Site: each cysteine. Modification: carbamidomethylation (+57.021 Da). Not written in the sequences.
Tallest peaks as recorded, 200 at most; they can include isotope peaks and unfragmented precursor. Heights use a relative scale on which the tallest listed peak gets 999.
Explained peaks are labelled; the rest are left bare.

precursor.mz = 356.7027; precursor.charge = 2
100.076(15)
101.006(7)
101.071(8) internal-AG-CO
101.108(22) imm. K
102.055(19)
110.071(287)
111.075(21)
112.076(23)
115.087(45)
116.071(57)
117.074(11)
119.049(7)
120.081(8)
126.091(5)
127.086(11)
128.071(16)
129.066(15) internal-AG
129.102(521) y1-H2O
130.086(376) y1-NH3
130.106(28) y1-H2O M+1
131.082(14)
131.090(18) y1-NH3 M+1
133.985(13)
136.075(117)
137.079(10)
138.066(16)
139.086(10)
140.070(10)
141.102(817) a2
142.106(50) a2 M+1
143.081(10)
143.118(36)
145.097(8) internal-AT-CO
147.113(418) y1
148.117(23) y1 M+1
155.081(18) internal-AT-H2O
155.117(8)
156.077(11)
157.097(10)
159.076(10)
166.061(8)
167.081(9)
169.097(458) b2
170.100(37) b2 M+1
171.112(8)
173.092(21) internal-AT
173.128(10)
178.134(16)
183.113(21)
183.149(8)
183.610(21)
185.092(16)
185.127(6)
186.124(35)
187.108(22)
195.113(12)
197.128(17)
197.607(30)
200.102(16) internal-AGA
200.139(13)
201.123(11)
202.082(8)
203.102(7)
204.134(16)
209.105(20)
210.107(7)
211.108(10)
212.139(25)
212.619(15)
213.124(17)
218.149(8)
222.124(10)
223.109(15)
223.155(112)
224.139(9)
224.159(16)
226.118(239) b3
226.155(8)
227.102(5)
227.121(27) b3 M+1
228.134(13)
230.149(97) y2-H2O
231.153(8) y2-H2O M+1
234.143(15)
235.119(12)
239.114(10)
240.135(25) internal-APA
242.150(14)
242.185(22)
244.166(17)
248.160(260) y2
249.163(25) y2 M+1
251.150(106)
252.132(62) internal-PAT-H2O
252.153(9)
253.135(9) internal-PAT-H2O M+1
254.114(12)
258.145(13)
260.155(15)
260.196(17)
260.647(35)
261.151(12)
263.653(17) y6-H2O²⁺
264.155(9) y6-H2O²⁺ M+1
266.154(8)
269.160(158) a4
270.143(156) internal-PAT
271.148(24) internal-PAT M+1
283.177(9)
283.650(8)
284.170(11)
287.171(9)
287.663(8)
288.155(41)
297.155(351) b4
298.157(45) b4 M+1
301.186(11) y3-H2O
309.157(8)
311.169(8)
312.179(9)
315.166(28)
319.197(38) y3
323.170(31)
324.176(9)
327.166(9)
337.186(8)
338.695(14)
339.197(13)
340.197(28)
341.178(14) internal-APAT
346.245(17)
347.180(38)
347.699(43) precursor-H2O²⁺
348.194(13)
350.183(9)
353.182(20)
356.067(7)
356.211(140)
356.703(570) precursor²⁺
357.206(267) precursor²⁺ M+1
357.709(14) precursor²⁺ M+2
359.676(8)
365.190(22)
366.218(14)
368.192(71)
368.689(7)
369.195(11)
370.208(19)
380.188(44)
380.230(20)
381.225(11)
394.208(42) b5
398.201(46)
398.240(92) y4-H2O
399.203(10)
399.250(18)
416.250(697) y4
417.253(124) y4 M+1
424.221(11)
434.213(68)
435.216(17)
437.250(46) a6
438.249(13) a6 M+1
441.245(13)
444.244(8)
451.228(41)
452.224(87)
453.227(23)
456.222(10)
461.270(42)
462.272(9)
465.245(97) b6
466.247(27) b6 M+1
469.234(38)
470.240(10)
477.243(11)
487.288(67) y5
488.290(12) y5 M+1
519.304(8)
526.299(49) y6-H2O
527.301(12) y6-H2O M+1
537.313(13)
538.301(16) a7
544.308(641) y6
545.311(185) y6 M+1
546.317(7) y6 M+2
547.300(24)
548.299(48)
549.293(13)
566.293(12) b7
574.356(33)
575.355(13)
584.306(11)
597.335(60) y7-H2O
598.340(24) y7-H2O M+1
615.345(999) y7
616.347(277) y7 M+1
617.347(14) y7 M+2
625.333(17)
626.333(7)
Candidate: PAGAPATK
Match confidence: 99%
Modified residues: none
Backbone bonds with an ion: 7 of 7
Species: Homo sapiens
Neutral mass: 711.391 Da
Order not fixed by the main ion series: none

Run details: The specimen is from Homo sapiens. The sample: material: colorectal tissue, microdissected cells (FFPE); clinical group: adenoma. Protein digestion was performed with trypsin. Fragmented using HCD.